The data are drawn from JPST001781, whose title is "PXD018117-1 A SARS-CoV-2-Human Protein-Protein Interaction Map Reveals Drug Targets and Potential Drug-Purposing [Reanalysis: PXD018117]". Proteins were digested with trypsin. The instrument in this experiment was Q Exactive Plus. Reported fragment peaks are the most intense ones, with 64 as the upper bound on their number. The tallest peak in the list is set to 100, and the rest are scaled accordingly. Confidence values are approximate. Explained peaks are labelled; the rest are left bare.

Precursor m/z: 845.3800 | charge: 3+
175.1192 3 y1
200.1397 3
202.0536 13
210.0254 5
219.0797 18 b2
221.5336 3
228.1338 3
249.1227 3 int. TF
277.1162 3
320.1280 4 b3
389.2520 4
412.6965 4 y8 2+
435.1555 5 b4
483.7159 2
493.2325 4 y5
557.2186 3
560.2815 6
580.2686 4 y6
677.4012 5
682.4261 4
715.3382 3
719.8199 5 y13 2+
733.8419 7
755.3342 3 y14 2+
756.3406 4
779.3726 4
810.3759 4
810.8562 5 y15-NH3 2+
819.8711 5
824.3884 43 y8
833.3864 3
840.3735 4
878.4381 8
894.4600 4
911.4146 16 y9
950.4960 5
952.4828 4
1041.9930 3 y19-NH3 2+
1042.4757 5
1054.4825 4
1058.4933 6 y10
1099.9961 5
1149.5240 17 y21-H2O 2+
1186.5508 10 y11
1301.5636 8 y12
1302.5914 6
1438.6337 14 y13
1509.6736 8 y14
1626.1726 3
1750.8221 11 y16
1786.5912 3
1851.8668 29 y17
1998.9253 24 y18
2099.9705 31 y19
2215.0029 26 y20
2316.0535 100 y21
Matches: {"AM[Oxidation]TDTFTLQAHDQFSPFSSSSGR": "99%"}
Precursor mass error: +0.1 ppm; Matched intensity: 75%; Bonds covered: 16 of 22; Neutral mass: 2533.118 Da; Stretches of unproven order: A1-M2, L8-Q9, P16-F17, S19-G22